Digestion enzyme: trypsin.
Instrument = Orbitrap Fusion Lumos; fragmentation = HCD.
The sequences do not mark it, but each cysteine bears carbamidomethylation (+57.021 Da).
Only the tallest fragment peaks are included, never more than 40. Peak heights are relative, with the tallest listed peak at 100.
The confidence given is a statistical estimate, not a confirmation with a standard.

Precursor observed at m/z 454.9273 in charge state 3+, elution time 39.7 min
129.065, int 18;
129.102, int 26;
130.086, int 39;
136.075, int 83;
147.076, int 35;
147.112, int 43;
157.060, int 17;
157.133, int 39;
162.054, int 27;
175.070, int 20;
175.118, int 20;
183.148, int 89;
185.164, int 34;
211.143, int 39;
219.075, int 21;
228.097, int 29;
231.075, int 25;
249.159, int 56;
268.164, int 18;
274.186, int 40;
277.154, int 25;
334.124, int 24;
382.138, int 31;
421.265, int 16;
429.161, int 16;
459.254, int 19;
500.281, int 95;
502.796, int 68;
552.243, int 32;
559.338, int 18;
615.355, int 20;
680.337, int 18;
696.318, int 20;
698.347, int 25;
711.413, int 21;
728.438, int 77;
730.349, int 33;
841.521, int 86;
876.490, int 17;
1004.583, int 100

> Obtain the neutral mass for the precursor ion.
Result 1361.760 Da; calc: (m/z − 1.00728) × 3.

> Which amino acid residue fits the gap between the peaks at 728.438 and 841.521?
The distance between the peaks is 113.083, which fits the residue mass of leucine or isoleucine (L/I), 113.084.

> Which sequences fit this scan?
SSAIYLLRPTNK
Estimated confidence: 99%

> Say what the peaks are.
y_1+ at 147.112 | y_4+ at 459.254 | y_5+ at 615.355 | y_6+ at 728.438 | y_7+ at 841.521 | y_7++ at 421.265 | y_8+ at 1004.583 | y_8++ at 502.796 | y_9++ at 559.338 | b_2+ at 175.070 | y_1-H2O+ at 129.102 | y_1-NH3+ at 130.086 | y_6-NH3+ at 711.413 | b_2-H2O+ at 157.060 | b_3-H2O+ at 228.097 | a_2+ at 147.076 | internal IY-CO at 249.159 | internal IY at 277.154 | imm Y at 136.075

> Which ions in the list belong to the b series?
b2.

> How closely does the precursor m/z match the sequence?
The error is -4.9 ppm relative to the theoretical m/z of 454.9295.